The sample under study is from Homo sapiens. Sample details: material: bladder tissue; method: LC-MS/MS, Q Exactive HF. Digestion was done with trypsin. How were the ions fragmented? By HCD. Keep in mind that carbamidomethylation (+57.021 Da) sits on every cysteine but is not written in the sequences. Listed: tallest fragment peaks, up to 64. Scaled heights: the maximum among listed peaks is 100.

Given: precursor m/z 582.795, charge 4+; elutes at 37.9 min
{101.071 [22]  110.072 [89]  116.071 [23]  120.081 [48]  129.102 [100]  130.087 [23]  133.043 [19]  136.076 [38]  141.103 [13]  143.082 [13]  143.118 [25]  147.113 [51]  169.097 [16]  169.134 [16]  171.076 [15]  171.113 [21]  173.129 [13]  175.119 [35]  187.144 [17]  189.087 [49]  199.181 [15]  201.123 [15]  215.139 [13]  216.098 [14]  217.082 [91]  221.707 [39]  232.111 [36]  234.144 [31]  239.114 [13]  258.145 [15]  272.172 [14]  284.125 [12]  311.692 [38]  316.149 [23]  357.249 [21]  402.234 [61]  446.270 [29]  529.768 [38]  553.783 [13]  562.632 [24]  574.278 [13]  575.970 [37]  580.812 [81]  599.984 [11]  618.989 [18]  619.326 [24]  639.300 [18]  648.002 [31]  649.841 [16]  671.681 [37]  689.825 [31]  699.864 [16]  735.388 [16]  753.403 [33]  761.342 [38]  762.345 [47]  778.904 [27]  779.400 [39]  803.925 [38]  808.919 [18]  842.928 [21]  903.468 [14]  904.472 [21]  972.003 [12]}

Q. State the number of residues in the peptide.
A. Its length is 23 residues.

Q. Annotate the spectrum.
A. [(175.119, "y1+"), (272.172, "y2+"), (311.692, "y5++"), (580.812, "y11++"), (699.864, "y13++"), (735.388, "y14++"), (778.904, "y15++"), (842.928, "y16++"), (599.984, "y17+++"), (618.989, "y18+++"), (648.002, "y19+++"), (671.681, "y20+++"), (217.082, "b2+"), (316.149, "b3+"), (189.087, "a2+"), (216.098, "internal ASG"), (258.145, "internal VAS"), (101.071, "Imm-Q"), (110.072, "Imm-H"), (619.326, "y18+++ isotope"), (779.400, "y15++ isotope")]

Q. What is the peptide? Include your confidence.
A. SEVASGLQSATHPPGGTEPPRPR - 0.90

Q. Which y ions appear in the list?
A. y1, y2, y5, y11, y13, y14, y15, y16, y17, y18, y19 and y20.

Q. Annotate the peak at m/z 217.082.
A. You are looking at b2+ at m/z 217.082, which corresponds to the first 2 residues (SE), charge 1+.

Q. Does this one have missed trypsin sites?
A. It has none.

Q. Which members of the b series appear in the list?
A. b2 and b3.